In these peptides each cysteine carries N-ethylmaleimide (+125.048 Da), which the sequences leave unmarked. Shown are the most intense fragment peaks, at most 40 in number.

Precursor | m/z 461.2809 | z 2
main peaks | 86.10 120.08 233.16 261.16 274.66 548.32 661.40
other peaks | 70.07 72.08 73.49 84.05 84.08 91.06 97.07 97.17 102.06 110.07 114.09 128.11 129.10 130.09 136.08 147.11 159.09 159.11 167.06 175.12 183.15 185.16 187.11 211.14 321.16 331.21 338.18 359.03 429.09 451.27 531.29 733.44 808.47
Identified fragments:
| m/z | ion |
|---|---|
| 175.12 | y1 +R |
| 338.18 | y2 +Y |
| 451.27 | y3 +I |
| 548.32 | y4 +P |
| 274.66 | y4++ |
| 661.40 | y5 +L |
| 331.21 | y5++ |
| 808.47 | y6 +F |
| 261.16 | b2 +LF |
| 321.16 | y2-NH3 |
| 531.29 | y4-NH3 |
| 233.16 | a2 |
| 183.15 | internal LP-CO |
| 211.14 | internal LP |
| 70.07 | immonium P |
| 86.10 | immonium L/I |
| 120.08 | immonium F |
| 136.08 | immonium Y |
Best match: LFLPIYR (confidence 99%)
Calculated monoisotopic mass: 920.5484 Da; Precursor mass error: -1.2 ppm; Share of listed intensity explained: 82%; Bonds covered: 6 of 6; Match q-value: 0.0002; Protein: ATP-binding cassette sub-family B member 6 (Hmt-1, Q9VF20); Protein positions: 266-272; Neutral mass: 920.547 Da; Stretches of unproven order: none

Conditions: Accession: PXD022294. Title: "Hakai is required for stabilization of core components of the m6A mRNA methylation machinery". Biological source: Drosophila melanogaster. The protease here was trypsin. Run on Q Exactive Plus, fragmented with HCD.